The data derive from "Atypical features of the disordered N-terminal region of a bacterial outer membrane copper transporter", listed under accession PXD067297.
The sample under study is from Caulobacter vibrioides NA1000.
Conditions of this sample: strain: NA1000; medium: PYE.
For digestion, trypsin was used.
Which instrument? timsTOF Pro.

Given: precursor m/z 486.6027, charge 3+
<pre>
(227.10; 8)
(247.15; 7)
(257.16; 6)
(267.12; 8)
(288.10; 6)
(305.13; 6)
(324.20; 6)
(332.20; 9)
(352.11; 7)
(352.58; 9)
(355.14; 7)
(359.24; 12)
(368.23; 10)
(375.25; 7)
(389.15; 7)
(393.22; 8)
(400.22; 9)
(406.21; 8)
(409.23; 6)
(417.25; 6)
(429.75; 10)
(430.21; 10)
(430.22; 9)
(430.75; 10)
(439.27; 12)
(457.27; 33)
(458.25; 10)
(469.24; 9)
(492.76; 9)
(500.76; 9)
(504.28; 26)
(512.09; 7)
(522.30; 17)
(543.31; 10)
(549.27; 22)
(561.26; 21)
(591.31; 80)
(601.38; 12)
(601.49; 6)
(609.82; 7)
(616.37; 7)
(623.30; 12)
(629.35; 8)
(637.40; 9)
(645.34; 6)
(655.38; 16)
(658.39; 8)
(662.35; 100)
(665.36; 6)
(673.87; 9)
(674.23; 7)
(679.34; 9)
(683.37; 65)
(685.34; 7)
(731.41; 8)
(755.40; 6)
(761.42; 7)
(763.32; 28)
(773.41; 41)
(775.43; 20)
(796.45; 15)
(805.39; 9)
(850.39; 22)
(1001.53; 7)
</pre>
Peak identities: 257.16 -> b3, 400.22 -> y3-NH3, 417.25 -> y3, 439.27 -> b5-H2O, 504.28 -> y4, 591.31 -> y5, 655.38 -> a7, 662.35 -> y6, 665.36 -> y13 2+, 683.37 -> b7, 775.43 -> y7, 796.45 -> b8, 1001.53 -> y9
Peptide: KGASLPEIASSLER
Confidence: confident
Elemental formula: C62H108N18O22
Monoisotopic mass: 1456.7886 Da
Precursor error: -1.6 ppm
Cleavages seen: 8 of 13
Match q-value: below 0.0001
Protein's organism: Caulobacter vibrioides
Order not shown by the fragments: G2-A3, S4-L5, P6-E7, L12-R14